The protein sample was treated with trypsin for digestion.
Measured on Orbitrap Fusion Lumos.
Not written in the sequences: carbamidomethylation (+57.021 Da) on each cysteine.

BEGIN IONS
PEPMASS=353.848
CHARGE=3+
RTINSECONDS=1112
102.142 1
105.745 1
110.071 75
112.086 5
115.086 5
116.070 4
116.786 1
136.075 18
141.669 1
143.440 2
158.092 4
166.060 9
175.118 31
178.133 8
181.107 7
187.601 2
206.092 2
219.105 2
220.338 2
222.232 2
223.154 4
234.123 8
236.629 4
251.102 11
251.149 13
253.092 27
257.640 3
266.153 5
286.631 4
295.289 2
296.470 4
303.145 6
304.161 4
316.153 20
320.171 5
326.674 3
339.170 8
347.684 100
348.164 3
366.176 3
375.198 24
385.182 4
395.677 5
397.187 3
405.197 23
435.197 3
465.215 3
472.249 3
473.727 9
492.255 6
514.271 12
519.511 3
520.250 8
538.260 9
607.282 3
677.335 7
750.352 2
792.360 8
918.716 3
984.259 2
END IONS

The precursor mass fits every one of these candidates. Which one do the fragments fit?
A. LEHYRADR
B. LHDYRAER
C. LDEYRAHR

B = LHDYRAER.

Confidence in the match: 99%
Interpreted peaks:
110.07 → H immonium
112.09 → R-NH3 immonium
136.08 → Y immonium
158.09 → y1-NH3
175.12 → y1
223.15 → a2
251.15 → b2
253.09 → int HD
257.64 → y4-NH3++
266.15 → y4++
304.16 → y2
316.15 → y7+++
320.17 → int YR
339.17 → y5-NH3++
347.68 → y5++
348.16 → b3-H2O
366.18 → b3
375.20 → y3
405.20 → y6++
435.20 → int DYR
465.22 → y7-NH3++
473.73 → y7++
514.27 → y4-NH3
520.25 → int YRAE
677.34 → y5-NH3
792.36 → y6-NH3